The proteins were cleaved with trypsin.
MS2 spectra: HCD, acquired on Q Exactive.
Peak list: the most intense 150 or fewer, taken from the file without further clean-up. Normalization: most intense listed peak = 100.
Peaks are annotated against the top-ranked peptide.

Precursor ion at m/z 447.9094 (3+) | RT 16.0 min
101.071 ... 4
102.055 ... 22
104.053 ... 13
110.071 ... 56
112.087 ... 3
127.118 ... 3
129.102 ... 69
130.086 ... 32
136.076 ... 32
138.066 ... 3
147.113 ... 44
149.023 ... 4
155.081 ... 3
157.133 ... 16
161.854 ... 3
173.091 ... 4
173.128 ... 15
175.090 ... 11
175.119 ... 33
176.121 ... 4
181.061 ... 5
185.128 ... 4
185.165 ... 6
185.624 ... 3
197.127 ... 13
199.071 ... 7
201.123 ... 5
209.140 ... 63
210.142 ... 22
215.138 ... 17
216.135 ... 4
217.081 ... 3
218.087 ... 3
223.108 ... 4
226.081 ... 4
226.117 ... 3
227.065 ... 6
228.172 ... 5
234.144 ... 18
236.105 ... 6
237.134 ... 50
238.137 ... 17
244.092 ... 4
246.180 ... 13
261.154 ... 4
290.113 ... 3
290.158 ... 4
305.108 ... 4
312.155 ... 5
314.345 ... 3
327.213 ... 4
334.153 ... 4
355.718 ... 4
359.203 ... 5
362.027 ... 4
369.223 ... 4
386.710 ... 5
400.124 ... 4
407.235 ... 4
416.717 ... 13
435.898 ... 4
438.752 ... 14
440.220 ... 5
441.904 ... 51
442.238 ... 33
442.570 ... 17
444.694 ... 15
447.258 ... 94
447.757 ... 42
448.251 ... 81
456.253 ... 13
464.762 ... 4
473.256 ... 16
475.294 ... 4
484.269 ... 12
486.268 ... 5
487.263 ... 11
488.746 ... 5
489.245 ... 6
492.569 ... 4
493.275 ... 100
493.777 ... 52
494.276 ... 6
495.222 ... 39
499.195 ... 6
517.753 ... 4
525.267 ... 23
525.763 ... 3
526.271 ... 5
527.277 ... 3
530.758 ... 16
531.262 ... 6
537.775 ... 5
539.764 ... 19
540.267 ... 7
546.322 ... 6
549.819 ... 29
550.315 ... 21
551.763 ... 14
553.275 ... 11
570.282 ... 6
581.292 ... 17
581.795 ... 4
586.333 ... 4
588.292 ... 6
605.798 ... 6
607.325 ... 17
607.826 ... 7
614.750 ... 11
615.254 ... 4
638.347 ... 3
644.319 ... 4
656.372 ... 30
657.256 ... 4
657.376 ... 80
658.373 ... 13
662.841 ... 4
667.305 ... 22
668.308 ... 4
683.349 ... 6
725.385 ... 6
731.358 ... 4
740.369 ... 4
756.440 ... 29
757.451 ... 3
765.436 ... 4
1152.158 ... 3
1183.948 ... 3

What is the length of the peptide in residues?
The peptide has 13 residues.

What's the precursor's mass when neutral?
1340.706 Da [(m/z − 1.00728) × 3].

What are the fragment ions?
y1 +K (147.113); y2 +V (246.180); y5 +GAT (475.294); y6 +A (546.322); y8²⁺ +PE (386.710); y9²⁺ +R (464.762); y10²⁺ +G (493.275); y11²⁺ +I (549.819); y12²⁺ +D (607.325); b2 +QD (244.092); y1-H2O (129.102); y1-NH3 (130.086); y2-H2O (228.172); y4-NH3²⁺ (201.123); y9-NH3²⁺ (456.253); y10-H2O²⁺ (484.269); b2-H2O (226.081); b2-NH3 (227.065); b5-NH3 (553.275); b10-H2O²⁺ (489.245); b11-H2O²⁺ (539.764); a1 (101.071); precursor-H2O³⁺ (441.904); internal-IGR (327.213); internal-DIGR (442.238); immonium E (102.055); immonium R-NH3 (112.087); y10²⁺+i (493.777); y10²⁺+2i (494.276); b11-H2O²⁺+i (540.267); y11²⁺+i (550.315); y12²⁺+i (607.826)

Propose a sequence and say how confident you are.
QDIGRPEAGATVK
Est. probability: 0.99

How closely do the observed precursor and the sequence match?
That is an error of +1.1 ppm, since the calculated m/z is 447.9089.